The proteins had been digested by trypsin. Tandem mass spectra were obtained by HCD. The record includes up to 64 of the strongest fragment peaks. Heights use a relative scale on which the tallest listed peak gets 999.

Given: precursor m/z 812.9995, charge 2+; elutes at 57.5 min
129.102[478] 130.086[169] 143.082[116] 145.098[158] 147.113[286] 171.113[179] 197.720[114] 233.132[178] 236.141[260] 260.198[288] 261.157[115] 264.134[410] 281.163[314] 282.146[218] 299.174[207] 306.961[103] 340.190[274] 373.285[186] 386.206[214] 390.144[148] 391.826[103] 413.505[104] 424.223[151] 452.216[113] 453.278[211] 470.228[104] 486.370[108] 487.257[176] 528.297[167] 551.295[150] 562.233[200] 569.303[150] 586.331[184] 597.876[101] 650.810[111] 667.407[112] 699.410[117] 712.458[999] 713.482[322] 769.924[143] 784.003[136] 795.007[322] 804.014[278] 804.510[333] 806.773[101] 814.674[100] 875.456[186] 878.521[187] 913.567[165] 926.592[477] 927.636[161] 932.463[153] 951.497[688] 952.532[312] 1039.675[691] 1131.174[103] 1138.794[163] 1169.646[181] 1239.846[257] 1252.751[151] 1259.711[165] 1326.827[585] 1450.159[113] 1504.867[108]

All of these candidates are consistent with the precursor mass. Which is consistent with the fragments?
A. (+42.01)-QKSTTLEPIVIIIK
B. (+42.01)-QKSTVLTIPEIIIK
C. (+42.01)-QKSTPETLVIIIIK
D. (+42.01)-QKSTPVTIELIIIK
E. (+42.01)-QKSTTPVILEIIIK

B
Matched b and y ions by option: 8 for A, 12 for B, 8 for C, 8 for D and 8 for E.

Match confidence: 0.99
Peak annotations: 147.11 y1, 260.20 y2, 373.29 y3, 486.37 y4, 712.46 y6, 926.59 y8, 1039.68 y9, 1326.83 y12, 299.17 b2, 386.21 b3, 487.26 b4, 586.33 b5, 699.41 b6, 129.10 y1-H2O, 130.09 y1-NH3, 281.16 b2-H2O, 282.15 b2-NH3, 470.23 b4-NH3, 569.30 b5-NH3, 143.08 a1, 804.01 precursor-H2O^2+, 340.19 IPE internal, 804.51 precursor-H2O^2+ isotope